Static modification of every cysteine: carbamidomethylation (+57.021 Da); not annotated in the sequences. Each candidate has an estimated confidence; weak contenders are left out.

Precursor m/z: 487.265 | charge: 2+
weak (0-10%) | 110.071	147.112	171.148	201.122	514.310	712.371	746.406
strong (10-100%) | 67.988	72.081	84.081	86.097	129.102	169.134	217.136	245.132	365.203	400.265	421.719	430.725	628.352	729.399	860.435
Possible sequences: {"LMTNNPRK": "99%"}
Formula: C40H72N14O12S
Explained intensity: 76%
Bonds covered: 6 of 7
Neutral mass: 972.515 Da
Order not shown by the fragments: P6-R7
Interpreted peaks:
y1 147.112
y3 400.265
y4 514.310
y5 628.352
y6 729.399
y6^2 365.203
y7 860.435
y7^2 430.725
b2 245.132
y1-18 129.102
y6-17 712.371
y7-18^2 421.719
a2 217.136
immonium K-17 84.081
immonium L/I 86.097

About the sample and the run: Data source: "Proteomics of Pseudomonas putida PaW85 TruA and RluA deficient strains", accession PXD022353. The sample is from Pseudomonas putida KT2440. Sample conditions: strain: PaW85 (KT2440 isogenic); material: whole cells; genotype: rluA deletion; medium: M9 glucose + casamino acids; time: mid-log phase. Enzyme: trypsin. Instrument = LTQ Orbitrap XL.